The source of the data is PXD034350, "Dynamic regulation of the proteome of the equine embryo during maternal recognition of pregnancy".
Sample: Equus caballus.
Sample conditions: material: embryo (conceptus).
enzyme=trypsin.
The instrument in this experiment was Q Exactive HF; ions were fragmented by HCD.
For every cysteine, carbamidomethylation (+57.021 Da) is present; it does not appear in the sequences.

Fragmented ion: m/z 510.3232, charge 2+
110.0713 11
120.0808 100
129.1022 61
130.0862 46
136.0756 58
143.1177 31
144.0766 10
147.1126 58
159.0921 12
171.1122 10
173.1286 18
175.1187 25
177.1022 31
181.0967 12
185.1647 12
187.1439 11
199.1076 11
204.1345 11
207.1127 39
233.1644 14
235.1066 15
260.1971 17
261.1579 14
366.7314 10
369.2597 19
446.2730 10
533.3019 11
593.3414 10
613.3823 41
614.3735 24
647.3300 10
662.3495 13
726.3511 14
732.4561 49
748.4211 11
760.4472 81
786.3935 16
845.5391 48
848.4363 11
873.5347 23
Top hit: VIRPFFLK
P(correct): 0.98
Modified residues: none
Formula: C52H82N12O9
Theoretical neutral mass: 1018.6328 Da
Precursor mass error: -0.9 ppm
Explained intensity: 54%
Bonds covered: 4 of 7
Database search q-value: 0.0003
Protein: Receptor expression-enhancing protein (REEP5, A0A9L0TBL2)
Position in protein: 140-147
Protein's organism: Equus caballus
Measured neutral mass: 1018.632 Da
Residues whose order the peaks leave open: V1-R3, P4-F5
Ion assignments: 120.08 [immonium F] | 760.45 [b6] | 129.10 [y1-H2O] | 147.11 [y1] | 732.46 [a6] | 845.54 [a7] | 130.09 [y1-NH3] | 613.38 [b5] | 873.53 [b7] | 369.26 [b3] | 260.20 [y2] | 185.16 [a2]